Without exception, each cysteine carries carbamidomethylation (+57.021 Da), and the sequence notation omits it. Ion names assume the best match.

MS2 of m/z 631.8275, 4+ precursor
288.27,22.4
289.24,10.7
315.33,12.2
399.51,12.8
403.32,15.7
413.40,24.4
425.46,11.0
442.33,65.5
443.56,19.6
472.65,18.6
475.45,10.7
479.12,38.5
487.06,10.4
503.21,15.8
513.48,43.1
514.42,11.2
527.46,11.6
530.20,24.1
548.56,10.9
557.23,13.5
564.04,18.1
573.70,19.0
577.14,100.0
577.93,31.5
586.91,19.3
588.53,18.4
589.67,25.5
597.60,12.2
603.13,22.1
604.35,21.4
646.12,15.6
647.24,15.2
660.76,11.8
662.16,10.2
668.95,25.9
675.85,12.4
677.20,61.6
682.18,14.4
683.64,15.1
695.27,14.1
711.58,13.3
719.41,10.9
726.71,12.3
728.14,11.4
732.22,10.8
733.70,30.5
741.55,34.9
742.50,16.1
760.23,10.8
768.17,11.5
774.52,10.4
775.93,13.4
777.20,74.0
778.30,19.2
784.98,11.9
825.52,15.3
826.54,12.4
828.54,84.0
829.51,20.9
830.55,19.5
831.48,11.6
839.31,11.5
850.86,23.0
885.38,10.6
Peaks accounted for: 413.40 b7++, 442.33 y4+, 479.12 y9++, 503.21 b4+, 513.48 y5+, 514.42 y5+ iso1, 577.14 y11++, 586.91 b10++, 677.20 y13++, 733.70 y14++, 741.55 y7+, 742.50 y7+ iso1, 777.20 y15++, 784.98 b14++, 825.52 b7+, 828.54 y8+, 829.51 y8+ iso1, 850.86 y16++
Best hit: [Gln->pyro-Glu]-QEDM[Oxidation]KGHFSISIPVKSDIAPVAR
Conf.: near certain, 99%
Modifications: cyclisation to pyroglutamate on the N-terminus and oxidation on M4 | Elemental formula: C111H178N30O35S | Backbone bonds with an ion: 11 of 22 | Protein match: Alpha-2-macroglobulin (A2M, P01023) | Residues: 517-539 | Taxon: Homo sapiens | Measured neutral mass: 2523.281 Da | Stretches of unproven order: Q1-M4, K5-H7, S11-I12, P13-V14, D17-I18, P20-R23

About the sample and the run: The sample was prepared from Homo sapiens. The protein sample was treated with trypsin for digestion. How were the spectra acquired? On LTQ Orbitrap Velos, using CID. Expect fragment mass errors of up to 0.5 m/z.